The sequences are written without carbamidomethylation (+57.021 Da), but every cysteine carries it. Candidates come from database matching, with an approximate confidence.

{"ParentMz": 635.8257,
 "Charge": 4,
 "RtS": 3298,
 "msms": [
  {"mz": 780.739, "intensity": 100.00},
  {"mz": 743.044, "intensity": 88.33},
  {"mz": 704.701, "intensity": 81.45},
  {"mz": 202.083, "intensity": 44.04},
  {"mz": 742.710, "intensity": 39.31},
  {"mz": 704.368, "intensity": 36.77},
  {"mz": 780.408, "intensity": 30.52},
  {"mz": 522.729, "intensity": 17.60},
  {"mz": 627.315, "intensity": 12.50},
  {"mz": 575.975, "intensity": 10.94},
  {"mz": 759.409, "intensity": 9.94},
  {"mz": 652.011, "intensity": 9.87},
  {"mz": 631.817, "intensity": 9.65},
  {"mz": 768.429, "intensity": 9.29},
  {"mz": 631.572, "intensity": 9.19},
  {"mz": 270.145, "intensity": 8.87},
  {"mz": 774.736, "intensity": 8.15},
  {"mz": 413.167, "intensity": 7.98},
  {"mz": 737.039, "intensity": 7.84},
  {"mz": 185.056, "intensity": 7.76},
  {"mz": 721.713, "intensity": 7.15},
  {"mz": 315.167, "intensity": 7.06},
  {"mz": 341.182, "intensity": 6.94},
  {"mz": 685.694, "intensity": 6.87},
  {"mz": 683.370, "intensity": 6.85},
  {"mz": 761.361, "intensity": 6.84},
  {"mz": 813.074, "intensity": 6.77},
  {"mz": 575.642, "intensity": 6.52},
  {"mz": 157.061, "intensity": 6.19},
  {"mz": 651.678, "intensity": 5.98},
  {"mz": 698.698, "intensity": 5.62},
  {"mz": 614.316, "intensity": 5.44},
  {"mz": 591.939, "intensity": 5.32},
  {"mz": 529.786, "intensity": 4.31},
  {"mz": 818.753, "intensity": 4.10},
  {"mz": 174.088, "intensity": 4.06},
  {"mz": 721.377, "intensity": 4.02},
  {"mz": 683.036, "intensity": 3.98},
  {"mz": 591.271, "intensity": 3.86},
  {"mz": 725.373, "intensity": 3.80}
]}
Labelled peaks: 761.361: y(7), 529.786: y(10)^2, 725.373: y(13)^2, 575.642: y(15)^3, 651.678: y(17)^3, 704.368: y(19)^3, 742.710: y(20)^3, 780.408: y(21)^3, 202.083: b(2), 315.167: b(3), 185.056: b(2)-NH3, 413.167: b(4)-NH3, 174.088: a(2), 631.572: precursor-NH3^4, 575.975: y(15)^3 13C, 631.817: precursor-NH3^4 13C, 652.011: y(17)^3 13C, 704.701: y(19)^3 13C, 743.044: y(20)^3 13C
Peptide: SNLDGTLDFKEYVIALHM[Oxidation]TTAGK
P(correct): 0.90
Modifications: oxidation on M18
Theoretical neutral mass: 2539.2628 Da
Error: +4.3 ppm
Cleavages seen: 8 of 22
Protein match: Recoverin (RCVRN, P35243)
Protein positions: 75-97
Protein's organism: Homo sapiens
Neutral mass: 2539.274 Da
Order not fixed by the main ion series: S1-N2, G5-T6, L7-D8, F9-K10, E11-V13, I14-L16, H17-K23

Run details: Source organism: Homo sapiens. Fragmentation: HCD.